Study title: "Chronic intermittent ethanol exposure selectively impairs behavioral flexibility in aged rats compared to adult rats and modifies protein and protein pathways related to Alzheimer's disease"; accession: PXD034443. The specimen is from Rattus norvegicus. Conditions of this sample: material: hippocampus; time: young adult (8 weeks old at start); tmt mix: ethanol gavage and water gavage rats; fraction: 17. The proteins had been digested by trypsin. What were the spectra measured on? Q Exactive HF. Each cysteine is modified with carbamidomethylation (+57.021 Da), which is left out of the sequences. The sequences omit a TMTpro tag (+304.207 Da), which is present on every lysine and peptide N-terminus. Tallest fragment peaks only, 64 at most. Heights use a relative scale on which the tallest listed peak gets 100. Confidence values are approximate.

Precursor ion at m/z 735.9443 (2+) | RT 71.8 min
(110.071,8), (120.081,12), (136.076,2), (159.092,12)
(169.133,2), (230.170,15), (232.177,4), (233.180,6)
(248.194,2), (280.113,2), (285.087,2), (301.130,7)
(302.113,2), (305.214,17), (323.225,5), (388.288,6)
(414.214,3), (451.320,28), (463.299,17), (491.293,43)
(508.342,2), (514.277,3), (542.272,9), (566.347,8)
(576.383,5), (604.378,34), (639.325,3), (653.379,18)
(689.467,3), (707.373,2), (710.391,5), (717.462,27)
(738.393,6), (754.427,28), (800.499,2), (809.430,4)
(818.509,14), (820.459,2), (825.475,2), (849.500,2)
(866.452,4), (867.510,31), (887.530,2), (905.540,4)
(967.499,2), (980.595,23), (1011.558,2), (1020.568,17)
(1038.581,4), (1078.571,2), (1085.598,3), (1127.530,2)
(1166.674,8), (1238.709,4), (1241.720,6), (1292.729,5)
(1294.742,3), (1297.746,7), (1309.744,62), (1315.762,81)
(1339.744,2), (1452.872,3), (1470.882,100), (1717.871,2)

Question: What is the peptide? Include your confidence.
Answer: WILTSDK 99%

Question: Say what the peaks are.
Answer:
immonium W	159.092
tag ion	305.214
y1	451.320
a1	463.299
b1	491.293
y2	566.347
a2	576.383
b2	604.378
y3	653.379
a3	689.467
b3	717.462
y4	754.427
b4-H2O	800.499
b4	818.509
y5-H2O	849.500
y5	867.510
b5-H2O	887.530
b5	905.540
y6	980.595
b6	1020.568
prec	1470.882

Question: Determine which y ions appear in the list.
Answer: y1, y2, y3, y4, y5 and y6.

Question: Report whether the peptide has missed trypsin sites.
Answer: Missed cleavages: none.

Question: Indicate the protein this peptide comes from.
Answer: Complex I intermediate-associated protein 30, mitochondrial (Ndufaf1, A6HPG9), residues 137 to 143.